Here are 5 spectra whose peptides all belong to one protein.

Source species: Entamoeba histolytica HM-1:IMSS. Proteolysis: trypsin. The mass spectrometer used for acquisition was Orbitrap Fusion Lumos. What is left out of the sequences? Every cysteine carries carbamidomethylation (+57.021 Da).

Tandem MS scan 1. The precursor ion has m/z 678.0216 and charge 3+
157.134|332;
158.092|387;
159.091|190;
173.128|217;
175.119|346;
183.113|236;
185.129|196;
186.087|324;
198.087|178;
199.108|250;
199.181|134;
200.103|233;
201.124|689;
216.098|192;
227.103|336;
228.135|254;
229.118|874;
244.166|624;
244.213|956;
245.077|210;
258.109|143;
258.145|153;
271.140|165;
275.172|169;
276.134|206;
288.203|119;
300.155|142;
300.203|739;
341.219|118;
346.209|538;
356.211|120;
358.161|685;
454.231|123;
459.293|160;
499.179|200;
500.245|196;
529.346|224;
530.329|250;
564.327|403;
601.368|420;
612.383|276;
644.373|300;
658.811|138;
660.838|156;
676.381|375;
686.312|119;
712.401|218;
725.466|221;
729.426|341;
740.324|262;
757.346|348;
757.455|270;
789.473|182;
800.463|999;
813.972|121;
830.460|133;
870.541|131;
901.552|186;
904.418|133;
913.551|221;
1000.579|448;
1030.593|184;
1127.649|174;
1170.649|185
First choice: NATNVDAAFQSIAQAAIAQK
Posterior probability: 99%
Labelled peaks:
157.134|332 "?";
158.092|387 "a(2)";
159.091|190 "?";
173.128|217 "?";
175.119|346 "?";
183.113|236 "?";
185.129|196 "?";
186.087|324 "b(2)";
198.087|178 "?";
199.108|250 "?";
199.181|134 "?";
200.103|233 "?";
201.124|689 "?";
216.098|192 "?";
227.103|336 "?";
228.135|254 "?";
229.118|874 "?";
244.166|624 "?";
244.213|956 "?";
245.077|210 "?";
258.109|143 "DAA internal";
258.145|153 "y(2)-NH3";
271.140|165 "AQA internal";
275.172|169 "y(2)";
276.134|206 "?";
288.203|119 "?";
300.155|142 "?";
300.203|739 "?";
341.219|118 "?";
346.209|538 "y(3)";
356.211|120 "?";
358.161|685 "?";
454.231|123 "?";
459.293|160 "y(4)";
499.179|200 "?";
500.245|196 "b(5)";
529.346|224 "?";
530.329|250 "y(5)";
564.327|403 "?";
601.368|420 "y(6)";
612.383|276 "?";
644.373|300 "?";
658.811|138 "?";
660.838|156 "?";
676.381|375 "?";
686.312|119 "b(7)";
712.401|218 "y(7)-NH3";
725.466|221 "?";
729.426|341 "y(7)";
740.324|262 "b(8)-NH3";
757.346|348 "b(8)";
757.455|270 "?";
789.473|182 "?";
800.463|999 "y(8)";
813.972|121 "?";
830.460|133 "?";
870.541|131 "?";
901.552|186 "?";
904.418|133 "b(9)";
913.551|221 "y(9)";
1000.579|448 "y(10)";
1030.593|184 "?";
1127.649|174 "?";
1170.649|185 "?"

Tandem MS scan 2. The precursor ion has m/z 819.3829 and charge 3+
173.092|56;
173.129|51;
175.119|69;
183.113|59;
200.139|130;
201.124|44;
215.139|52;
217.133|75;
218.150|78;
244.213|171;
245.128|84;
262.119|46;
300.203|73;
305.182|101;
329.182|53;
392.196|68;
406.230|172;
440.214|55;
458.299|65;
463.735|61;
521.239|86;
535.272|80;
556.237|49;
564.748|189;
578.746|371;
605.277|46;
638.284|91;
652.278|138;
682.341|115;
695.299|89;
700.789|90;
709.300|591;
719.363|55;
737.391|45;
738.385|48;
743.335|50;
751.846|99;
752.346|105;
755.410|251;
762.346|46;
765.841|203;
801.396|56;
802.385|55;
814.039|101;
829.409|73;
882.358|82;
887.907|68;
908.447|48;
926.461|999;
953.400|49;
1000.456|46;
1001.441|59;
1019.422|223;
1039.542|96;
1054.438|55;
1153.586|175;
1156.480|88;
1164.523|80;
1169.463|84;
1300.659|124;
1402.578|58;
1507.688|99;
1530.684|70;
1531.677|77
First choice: KAEQWCSEHFNIPFFETSAK
Posterior probability: 99%
Labelled peaks:
173.092|56 "?";
173.129|51 "?";
175.119|69 "?";
183.113|59 "b(2)-NH3";
200.139|130 "b(2)";
201.124|44 "y(2)-NH3";
215.139|52 "?";
217.133|75 "PF-CO internal";
218.150|78 "y(2)";
244.213|171 "?";
245.128|84 "PF internal";
262.119|46 "FN internal";
300.203|73 "?";
305.182|101 "y(3)";
329.182|53 "b(3)";
392.196|68 "PFF internal";
406.230|172 "y(4)";
440.214|55 "b(4)-NH3";
458.299|65 "?";
463.735|61 "y(8)²⁺";
521.239|86 "PFFE internal";
535.272|80 "y(5)";
556.237|49 "?";
564.748|189 "?";
578.746|371 "b(9)²⁺";
605.277|46 "?";
638.284|91 "?";
652.278|138 "b(10)²⁺";
682.341|115 "y(6)";
695.299|89 "?";
700.789|90 "b(11)-NH3²⁺";
709.300|591 "b(11)²⁺";
719.363|55 "y(12)²⁺";
737.391|45 "?";
738.385|48 "?";
743.335|50 "?";
751.846|99 "?";
752.346|105 "?";
755.410|251 "?";
762.346|46 "?";
765.841|203 "b(12)²⁺";
801.396|56 "?";
802.385|55 "?";
814.039|101 "?";
829.409|73 "y(7)";
882.358|82 "?";
887.907|68 "b(14)²⁺";
908.447|48 "y(8)-H2O";
926.461|999 "y(8)";
953.400|49 "?";
1000.456|46 "y(16)²⁺";
1001.441|59 "?";
1019.422|223 "b(8)";
1039.542|96 "y(9)";
1054.438|55 "?";
1153.586|175 "y(10)";
1156.480|88 "b(9)";
1164.523|80 "y(19)²⁺";
1169.463|84 "?";
1300.659|124 "y(11)";
1402.578|58 "?";
1507.688|99 "?";
1530.684|70 "b(12)";
1531.677|77 "b(12) iso1"

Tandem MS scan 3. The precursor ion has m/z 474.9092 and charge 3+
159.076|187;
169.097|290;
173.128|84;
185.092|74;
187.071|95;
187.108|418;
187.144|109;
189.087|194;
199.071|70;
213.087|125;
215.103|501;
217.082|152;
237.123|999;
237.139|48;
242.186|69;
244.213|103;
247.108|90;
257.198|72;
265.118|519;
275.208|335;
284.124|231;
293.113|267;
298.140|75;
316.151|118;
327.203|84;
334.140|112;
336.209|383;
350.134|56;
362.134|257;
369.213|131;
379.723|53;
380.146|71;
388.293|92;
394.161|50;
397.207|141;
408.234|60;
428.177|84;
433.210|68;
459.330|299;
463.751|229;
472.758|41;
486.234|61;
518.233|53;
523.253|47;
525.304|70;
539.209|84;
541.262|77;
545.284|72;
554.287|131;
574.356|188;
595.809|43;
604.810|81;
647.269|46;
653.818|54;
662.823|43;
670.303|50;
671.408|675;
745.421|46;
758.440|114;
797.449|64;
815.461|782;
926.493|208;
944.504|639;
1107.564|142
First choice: VDTYEGSPDAIKK
Posterior probability: 99%
Labelled peaks:
159.076|187 "EG-CO internal";
169.097|290 "?";
173.128|84 "?";
185.092|74 "SP internal";
187.071|95 "EG internal";
187.108|418 "a(2)";
187.144|109 "?";
189.087|194 "DT-CO internal";
199.071|70 "DT-H2O internal";
213.087|125 "PD internal";
215.103|501 "b(2)";
217.082|152 "DT internal";
237.123|999 "TY-CO internal";
237.139|48 "?";
242.186|69 "IK internal";
244.213|103 "?";
247.108|90 "TY-H2O internal";
257.198|72 "y(2)-H2O";
265.118|519 "TY internal";
275.208|335 "y(2)";
284.124|231 "PDA internal";
293.113|267 "YE internal";
298.140|75 "b(3)-H2O";
316.151|118 "b(3)";
327.203|84 "y(6)-H2O²⁺";
334.140|112 "?";
336.209|383 "y(6)²⁺";
350.134|56 "YEG internal";
362.134|257 "DTY-H2O internal";
369.213|131 "?";
379.723|53 "y(7)²⁺";
380.146|71 "DTY internal";
388.293|92 "y(3)";
394.161|50 "TYE internal";
397.207|141 "PDAI internal";
408.234|60 "y(8)²⁺";
428.177|84 "?";
433.210|68 "?";
459.330|299 "y(4)";
463.751|229 "y(9)-H2O²⁺";
472.758|41 "y(9)²⁺";
486.234|61 "?";
518.233|53 "?";
523.253|47 "?";
525.304|70 "PDAIK internal";
539.209|84 "?";
541.262|77 "?";
545.284|72 "y(10)-H2O²⁺";
554.287|131 "y(10)²⁺";
574.356|188 "y(5)";
595.809|43 "y(11)-H2O²⁺";
604.810|81 "y(11)²⁺";
647.269|46 "b(6)-H2O";
653.818|54 "y(12)-NH3²⁺";
662.823|43 "?";
670.303|50 "?";
671.408|675 "y(6)";
745.421|46 "?";
758.440|114 "y(7)";
797.449|64 "y(8)-H2O";
815.461|782 "y(8)";
926.493|208 "y(9)-H2O";
944.504|639 "y(9)";
1107.564|142 "y(10)"

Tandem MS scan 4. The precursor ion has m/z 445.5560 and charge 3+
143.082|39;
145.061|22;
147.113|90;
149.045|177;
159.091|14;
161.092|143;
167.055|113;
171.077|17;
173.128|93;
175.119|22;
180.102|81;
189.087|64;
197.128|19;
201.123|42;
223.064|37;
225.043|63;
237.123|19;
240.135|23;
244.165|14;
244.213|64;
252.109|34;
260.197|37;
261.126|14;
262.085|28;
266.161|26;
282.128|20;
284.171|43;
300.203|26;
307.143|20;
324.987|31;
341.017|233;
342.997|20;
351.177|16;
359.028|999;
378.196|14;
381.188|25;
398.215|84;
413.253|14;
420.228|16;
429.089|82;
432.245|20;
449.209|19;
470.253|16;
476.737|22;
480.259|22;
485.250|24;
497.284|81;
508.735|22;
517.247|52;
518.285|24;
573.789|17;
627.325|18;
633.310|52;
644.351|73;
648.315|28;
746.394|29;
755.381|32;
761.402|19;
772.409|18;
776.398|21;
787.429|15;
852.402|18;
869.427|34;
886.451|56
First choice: TSLM[+15.9949]NQFVNHK
Posterior probability: 99%
Labelled peaks:
143.082|39 "?";
145.061|22 "?";
147.113|90 "y(1)";
149.045|177 "?";
159.091|14 "?";
161.092|143 "a(2)";
167.055|113 "?";
171.077|17 "b(2)-H2O";
173.128|93 "?";
175.119|22 "?";
180.102|81 "?";
189.087|64 "b(2)";
197.128|19 "?";
201.123|42 "?";
223.064|37 "?";
225.043|63 "?";
237.123|19 "?";
240.135|23 "?";
244.165|14 "?";
244.213|64 "?";
252.109|34 "?";
260.197|37 "?";
261.126|14 "?";
262.085|28 "?";
266.161|26 "y(2)-H2O";
282.128|20 "?";
284.171|43 "y(2)";
300.203|26 "?";
307.143|20 "?";
324.987|31 "?";
341.017|233 "?";
342.997|20 "?";
351.177|16 "VNH internal";
359.028|999 "?";
378.196|14 "y(6)-NH3²⁺";
381.188|25 "y(3)-NH3";
398.215|84 "y(3)";
413.253|14 "?";
420.228|16 "?";
429.089|82 "?";
432.245|20 "?";
449.209|19 "b(4)";
470.253|16 "?";
476.737|22 "?";
480.259|22 "y(4)-NH3";
485.250|24 "y(8)-CH4SO²⁺";
497.284|81 "y(4)";
508.735|22 "y(8)-NH3²⁺";
517.247|52 "y(8)²⁺";
518.285|24 "?";
573.789|17 "y(9)²⁺";
627.325|18 "y(5)-NH3";
633.310|52 "?";
644.351|73 "y(5)";
648.315|28 "?";
746.394|29 "?";
755.381|32 "y(6)-NH3";
761.402|19 "?";
772.409|18 "y(6)";
776.398|21 "?";
787.429|15 "?";
852.402|18 "?";
869.427|34 "y(7)-NH3";
886.451|56 "y(7)"

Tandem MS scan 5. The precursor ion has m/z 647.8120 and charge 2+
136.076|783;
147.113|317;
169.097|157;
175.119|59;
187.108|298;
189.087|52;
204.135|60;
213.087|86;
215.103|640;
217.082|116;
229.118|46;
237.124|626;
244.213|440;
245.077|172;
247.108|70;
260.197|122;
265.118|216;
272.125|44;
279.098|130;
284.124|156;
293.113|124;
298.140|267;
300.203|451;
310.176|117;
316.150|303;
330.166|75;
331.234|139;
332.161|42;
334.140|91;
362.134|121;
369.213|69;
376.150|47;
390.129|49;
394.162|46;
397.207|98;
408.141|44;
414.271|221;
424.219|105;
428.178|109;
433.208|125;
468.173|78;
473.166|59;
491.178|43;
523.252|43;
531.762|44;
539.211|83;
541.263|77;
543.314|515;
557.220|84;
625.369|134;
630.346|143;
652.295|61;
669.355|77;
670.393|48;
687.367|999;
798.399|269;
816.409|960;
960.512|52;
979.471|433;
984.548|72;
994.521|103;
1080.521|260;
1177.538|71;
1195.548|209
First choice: VDTYEGSPDAIK
Posterior probability: 99%
Labelled peaks:
136.076|783 "imm Y";
147.113|317 "y(1)";
169.097|157 "?";
175.119|59 "?";
187.108|298 "a(2)";
189.087|52 "DT-CO internal";
204.135|60 "?";
213.087|86 "PD internal";
215.103|640 "b(2)";
217.082|116 "DT internal";
229.118|46 "?";
237.124|626 "TY-CO internal";
244.213|440 "?";
245.077|172 "?";
247.108|70 "TY-H2O internal";
260.197|122 "y(2)";
265.118|216 "TY internal";
272.125|44 "?";
279.098|130 "?";
284.124|156 "PDA internal";
293.113|124 "YE internal";
298.140|267 "b(3)-H2O";
300.203|451 "?";
310.176|117 "?";
316.150|303 "b(3)";
330.166|75 "?";
331.234|139 "y(3)";
332.161|42 "?";
334.140|91 "?";
362.134|121 "?";
369.213|69 "?";
376.150|47 "TYE-H2O internal";
390.129|49 "?";
394.162|46 "TYE internal";
397.207|98 "PDAI internal";
408.141|44 "?";
414.271|221 "?";
424.219|105 "?";
428.178|109 "?";
433.208|125 "?";
468.173|78 "?";
473.166|59 "?";
491.178|43 "?";
523.252|43 "?";
531.762|44 "y(10)-H2O²⁺";
539.211|83 "?";
541.263|77 "?";
543.314|515 "y(5)";
557.220|84 "?";
625.369|134 "?";
630.346|143 "y(6)";
652.295|61 "?";
669.355|77 "y(7)-H2O";
670.393|48 "?";
687.367|999 "y(7)";
798.399|269 "y(8)-H2O";
816.409|960 "y(8)";
960.512|52 "?";
979.471|433 "y(9)";
984.548|72 "?";
994.521|103 "?";
1080.521|260 "y(10)";
1177.538|71 "y(11)-H2O";
1195.548|209 "y(11)"

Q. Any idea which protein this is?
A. Small GTPase Rab7A (EHI_192810, A0A8U0WPK6).

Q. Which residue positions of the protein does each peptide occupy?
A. TSLMNQFVNHK (21-31), VDTYEGSPDAIK (126-137), VDTYEGSPDAIKK (126-138), KAEQWCSEHFNIPFFETSAK (139-158), NATNVDAAFQSIAQAAIAQK (159-178).

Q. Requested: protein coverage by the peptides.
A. Of the 206 residues in the protein, the peptides cover 64, or 31%.